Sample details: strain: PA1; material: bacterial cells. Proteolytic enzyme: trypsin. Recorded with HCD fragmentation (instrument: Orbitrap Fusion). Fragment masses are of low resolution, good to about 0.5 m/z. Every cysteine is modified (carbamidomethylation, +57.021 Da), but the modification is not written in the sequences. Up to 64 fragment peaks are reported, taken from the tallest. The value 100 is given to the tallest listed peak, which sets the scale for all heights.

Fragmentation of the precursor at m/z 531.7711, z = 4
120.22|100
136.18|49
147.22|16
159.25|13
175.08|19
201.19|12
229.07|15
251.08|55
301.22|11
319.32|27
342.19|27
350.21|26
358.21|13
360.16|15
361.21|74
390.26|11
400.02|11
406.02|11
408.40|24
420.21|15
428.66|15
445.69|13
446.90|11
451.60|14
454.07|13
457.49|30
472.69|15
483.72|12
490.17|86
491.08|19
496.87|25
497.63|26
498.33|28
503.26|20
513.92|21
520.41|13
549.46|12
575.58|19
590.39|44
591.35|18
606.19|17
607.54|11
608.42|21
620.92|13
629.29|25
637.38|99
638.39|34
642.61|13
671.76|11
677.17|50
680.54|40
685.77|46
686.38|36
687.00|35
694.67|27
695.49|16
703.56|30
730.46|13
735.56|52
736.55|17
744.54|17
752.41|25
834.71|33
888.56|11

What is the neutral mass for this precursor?
Take the m/z, subtract 1.00728, multiply what remains by 4, and you get 2123.055 Da.

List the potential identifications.
IHVLSHGLHYGSSVFEGER
Reliability: secure

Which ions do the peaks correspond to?
ion	m/z
y1	175.08
y3	361.21
y4	490.17
y5	637.38
y5^2+	319.32
b2	251.08
b3	350.21
b14-H2O^2+	735.56
b14^2+ or b7	744.54
immonium F	120.22
immonium Y	136.18
y4 iso1	491.08
y5 iso1	638.39

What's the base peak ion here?
m/z 120.22 is assigned as immonium F, that is, the immonium ion of phenylalanine.

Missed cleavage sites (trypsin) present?
None were missed.

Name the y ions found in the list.
y1, y3, y4 and y5.

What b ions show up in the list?
b2 and b3.